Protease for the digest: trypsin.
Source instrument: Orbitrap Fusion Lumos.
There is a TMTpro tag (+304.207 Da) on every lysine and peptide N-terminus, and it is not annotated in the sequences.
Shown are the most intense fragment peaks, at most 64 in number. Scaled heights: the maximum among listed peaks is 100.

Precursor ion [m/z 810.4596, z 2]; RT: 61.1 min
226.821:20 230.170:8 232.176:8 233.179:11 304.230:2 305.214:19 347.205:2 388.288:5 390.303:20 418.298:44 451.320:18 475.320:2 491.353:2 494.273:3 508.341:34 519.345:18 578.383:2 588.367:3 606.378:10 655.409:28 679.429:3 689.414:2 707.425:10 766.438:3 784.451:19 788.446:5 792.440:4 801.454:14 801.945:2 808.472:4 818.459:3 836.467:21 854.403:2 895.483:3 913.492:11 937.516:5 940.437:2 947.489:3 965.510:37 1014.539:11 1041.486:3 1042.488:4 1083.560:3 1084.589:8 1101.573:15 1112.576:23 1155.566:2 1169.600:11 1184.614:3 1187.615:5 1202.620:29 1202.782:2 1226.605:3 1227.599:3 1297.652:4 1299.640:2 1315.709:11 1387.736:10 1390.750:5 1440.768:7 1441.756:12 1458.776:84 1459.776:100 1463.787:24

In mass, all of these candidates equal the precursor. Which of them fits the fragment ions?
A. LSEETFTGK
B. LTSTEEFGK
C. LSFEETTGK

Best fit: B
For the b and y ions, the match counts are 6 for A, 16 for B and 6 for C.

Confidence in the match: 99%
Fragment ions: intact tag (305.21); a1 (390.30); b1 (418.30); y1 (451.32); a2 (491.35); y2 (508.34); b2 (519.35); a3 (578.38); b3-H2O (588.37); b3 (606.38); y3 (655.41); a4 (679.43); b4-H2O (689.41); b4 (707.43); y4-H2O (766.44); y4 (784.45); parent-H2O²⁺ (801.45); parent-NH3²⁺ (801.95); a5 (808.47); b5-H2O (818.46); b5 (836.47); y5-H2O (895.48); y5 (913.49); a6 (937.52); b6 (965.51); y6 (1014.54); y7-H2O (1083.56); a7 (1084.59); y7 (1101.57); b7 (1112.58); b8 (1169.60); y8-H2O (1184.61); y8 (1202.62)